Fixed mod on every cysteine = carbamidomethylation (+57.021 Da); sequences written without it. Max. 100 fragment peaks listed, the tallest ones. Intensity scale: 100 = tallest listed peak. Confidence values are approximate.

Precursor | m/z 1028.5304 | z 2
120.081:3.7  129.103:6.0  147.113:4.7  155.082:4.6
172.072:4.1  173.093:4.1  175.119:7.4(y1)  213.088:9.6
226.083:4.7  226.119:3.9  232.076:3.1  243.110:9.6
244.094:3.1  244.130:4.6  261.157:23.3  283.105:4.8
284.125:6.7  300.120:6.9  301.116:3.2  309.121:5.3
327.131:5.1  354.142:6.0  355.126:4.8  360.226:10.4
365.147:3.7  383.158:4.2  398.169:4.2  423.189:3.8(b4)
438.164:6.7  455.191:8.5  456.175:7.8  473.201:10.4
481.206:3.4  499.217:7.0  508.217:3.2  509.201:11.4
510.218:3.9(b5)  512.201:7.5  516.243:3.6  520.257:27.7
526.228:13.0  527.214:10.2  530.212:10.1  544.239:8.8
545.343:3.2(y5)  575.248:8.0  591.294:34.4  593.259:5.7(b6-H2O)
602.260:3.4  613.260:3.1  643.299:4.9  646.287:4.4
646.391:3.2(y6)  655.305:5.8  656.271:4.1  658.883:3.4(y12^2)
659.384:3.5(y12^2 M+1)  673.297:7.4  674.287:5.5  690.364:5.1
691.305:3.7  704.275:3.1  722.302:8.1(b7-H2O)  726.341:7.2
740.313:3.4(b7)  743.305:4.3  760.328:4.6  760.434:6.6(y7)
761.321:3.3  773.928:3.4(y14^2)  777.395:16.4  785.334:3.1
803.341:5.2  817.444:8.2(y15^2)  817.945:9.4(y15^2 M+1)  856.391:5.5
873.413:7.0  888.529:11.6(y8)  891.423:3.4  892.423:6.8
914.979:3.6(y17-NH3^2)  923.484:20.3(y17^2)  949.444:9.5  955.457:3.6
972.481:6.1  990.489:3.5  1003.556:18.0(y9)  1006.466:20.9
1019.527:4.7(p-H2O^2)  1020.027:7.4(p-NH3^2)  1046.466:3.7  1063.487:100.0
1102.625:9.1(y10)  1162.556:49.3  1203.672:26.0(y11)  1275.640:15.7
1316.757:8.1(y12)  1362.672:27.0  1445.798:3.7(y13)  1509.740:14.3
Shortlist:
  [Gln->pyro-Glu]-QVPDSTEITVDKNTGTLVR (prob. 99%)
Formula: C87H146N24O33; Precursor error: -1.1 ppm; Backbone bonds with an ion: 13 of 18; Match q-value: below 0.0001; Residues whose order the peaks leave open: Q1-V2, P3-D4, G15-V18
Further peaks fit a co-eluting peptide: ATENGAFSLVGGGDSVACVNK (2+, m/z 1026.99): 147.113 [y1], 173.093 [b2], 261.157 [y2], 360.226 [y3], 473.201 [b5], 520.257 [y4], 544.239 [b6], 591.294 [y5], 690.364 [y6], 691.305 [b7], 777.395 [y7], 891.423 [b9], 892.423 [y8], 949.444 [y9], 990.489 [b10], 1006.466 [y10], 1063.487 [y11], 1162.556 [y12], 1275.640 [y13], 1362.672 [y14], 1509.740 [y15]

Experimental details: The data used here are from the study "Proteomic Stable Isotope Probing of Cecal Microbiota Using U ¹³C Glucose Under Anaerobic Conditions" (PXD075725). Sample details: organism: mouse cecal microbiota; treatment: 100% U-13C glucose labelling; medium: deoxygenated M9 medium with 0.3 g/L sodium thioglycolate; setting: anaerobic incubation. Digested with trypsin. Precursors were fragmented using HCD; instrument: Orbitrap Fusion Lumos.